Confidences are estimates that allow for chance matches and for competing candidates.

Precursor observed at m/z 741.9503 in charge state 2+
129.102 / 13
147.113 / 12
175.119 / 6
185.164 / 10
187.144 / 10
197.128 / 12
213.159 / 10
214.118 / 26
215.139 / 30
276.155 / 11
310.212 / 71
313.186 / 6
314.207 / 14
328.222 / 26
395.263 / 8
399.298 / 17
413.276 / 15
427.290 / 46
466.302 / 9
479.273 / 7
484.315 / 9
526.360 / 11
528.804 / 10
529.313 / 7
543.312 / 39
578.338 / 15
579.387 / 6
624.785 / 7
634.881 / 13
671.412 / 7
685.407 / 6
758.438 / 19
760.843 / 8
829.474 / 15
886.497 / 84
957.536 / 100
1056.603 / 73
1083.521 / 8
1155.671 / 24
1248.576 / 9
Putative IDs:
#1 ITIVVAGASKPAVEK (prob. 99%)
Mass error: +2.9 ppm
Share of listed intensity explained: 88%
Cleavages seen: 12 of 14
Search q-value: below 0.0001
Precursor neutral mass: 1481.886 Da
Annotation: 129.10 = y(1)-H2O, 147.11 = y(1), 185.16 = int IV-CO, 187.14 = a(2), 197.13 = b(2)-H2O, 213.16 = int IV, 215.14 = b(2), 276.16 = y(2), 310.21 = b(3)-H2O, 313.19 = int SKP, 314.21 = int TIV, 328.22 = b(3), 399.30 = a(4), 413.28 = int TIVV, 427.29 = b(4), 479.27 = y(10)^2, 526.36 = b(5), 528.80 = y(11)^2, 543.31 = y(5), 578.34 = y(12)^2, 579.39 = b(6)-H2O, 634.88 = y(13)^2, 671.41 = y(6), 685.41 = y(14)^2, 758.44 = y(7), 829.47 = y(8), 886.50 = y(9), 957.54 = y(10), 1056.60 = y(11), 1155.67 = y(12)

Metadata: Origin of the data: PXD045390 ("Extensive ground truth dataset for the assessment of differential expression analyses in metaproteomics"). The digest was prepared with trypsin. Data were collected with HCD fragmentation on Orbitrap Exploris 480.